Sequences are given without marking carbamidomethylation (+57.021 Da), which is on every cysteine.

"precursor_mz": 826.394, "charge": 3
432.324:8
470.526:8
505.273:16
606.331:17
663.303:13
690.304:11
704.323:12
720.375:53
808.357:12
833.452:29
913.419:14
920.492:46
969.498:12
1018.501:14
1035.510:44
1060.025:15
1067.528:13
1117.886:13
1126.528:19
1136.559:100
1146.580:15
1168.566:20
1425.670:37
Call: SVDGQTHSTVNNTTDSLNTMNIK (probable)
PTMs: none
Formula: C99H165N31O41S
Cleavages seen: 10 of 22
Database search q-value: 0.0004
Observed mass: 2476.160 Da
Peak assignments:
- y4, 505.273
- y5, 606.331
- y6, 720.375
- y7, 833.452
- b9, 913.419
- y8, 920.492
- y9-NH3, 1018.501
- y9, 1035.510
- y19^2+, 1060.025
- b11, 1126.528
- y10, 1136.559

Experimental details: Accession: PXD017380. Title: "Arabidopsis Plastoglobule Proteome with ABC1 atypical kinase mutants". The sample under study is from Arabidopsis thaliana. Conditions of this sample: strain: Col-0; time: 2.5 weeks growth; medium: soil, 16 hour photoperiod. The digestion used trypsin. Mass spectrometer: Q Exactive.